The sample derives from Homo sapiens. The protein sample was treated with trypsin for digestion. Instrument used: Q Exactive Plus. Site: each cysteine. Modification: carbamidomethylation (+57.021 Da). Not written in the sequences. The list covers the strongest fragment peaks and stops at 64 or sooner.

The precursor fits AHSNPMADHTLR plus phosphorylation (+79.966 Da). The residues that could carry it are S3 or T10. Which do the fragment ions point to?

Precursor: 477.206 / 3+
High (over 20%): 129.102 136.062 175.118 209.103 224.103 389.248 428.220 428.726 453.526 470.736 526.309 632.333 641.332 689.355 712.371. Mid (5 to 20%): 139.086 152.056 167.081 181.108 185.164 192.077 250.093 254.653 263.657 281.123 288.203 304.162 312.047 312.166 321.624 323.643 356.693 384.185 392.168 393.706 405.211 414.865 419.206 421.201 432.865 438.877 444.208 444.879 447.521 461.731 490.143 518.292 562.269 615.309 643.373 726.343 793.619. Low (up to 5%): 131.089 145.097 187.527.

Agreement with y4 at 526.309, y5 at 641.332 and y6 at 712.371 is found for S3 but not for T10. S3 is the modified position, so the peptide reads AHS[Phospho]NPMADHTLR.

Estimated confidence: very high, 99%
What each peak is:
* 209.103 = b2
* 526.309 = y4
* 712.371 = y6
* 641.332 = y5
* 389.248 = y3
* 175.118 = y1
* 470.736 = y8²⁺
* 453.526 = y11³⁺
* 392.168 = b4-H3PO4
* 181.108 = a2
* 263.657 = y4²⁺
* 562.269 = y10-H3PO4²⁺
* 254.653 = y4-H2O²⁺
* 288.203 = y2
* 490.143 = b4
* 461.731 = y8-H2O²⁺
* 312.166 = y5-H2O²⁺
* 356.693 = y6²⁺